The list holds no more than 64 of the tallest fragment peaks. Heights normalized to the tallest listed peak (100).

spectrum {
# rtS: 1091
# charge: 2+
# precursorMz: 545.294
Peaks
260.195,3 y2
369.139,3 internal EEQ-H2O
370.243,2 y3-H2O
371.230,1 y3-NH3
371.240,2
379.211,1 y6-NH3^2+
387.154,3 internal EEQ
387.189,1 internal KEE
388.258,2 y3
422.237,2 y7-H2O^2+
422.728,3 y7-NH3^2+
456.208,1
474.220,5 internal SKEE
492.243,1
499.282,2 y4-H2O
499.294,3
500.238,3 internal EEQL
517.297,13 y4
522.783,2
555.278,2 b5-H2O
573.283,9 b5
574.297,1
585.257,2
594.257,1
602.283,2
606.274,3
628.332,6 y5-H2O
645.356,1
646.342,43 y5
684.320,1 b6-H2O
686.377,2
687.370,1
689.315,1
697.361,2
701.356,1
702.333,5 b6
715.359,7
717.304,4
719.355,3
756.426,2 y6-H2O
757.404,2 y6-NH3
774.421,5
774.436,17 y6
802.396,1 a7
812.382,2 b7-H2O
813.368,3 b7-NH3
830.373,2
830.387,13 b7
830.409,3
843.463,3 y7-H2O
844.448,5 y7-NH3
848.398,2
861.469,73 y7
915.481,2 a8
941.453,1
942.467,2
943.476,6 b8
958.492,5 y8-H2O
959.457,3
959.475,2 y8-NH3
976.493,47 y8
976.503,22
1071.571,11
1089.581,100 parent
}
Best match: LDSKEEQLK
Match confidence: secure
Chemical formula: C46H80N12O18; Intensity explained: 81%

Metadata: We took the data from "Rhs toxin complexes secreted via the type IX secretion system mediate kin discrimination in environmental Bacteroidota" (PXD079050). The sample derives from Chryseobacterium nematophagum. Experimental condition: material: culture supernatant (secreted proteins); genotype: wild type; time: overnight culture; extract: TCA precipitation. Protease used: trypsin. Spectra from timsTOF HT.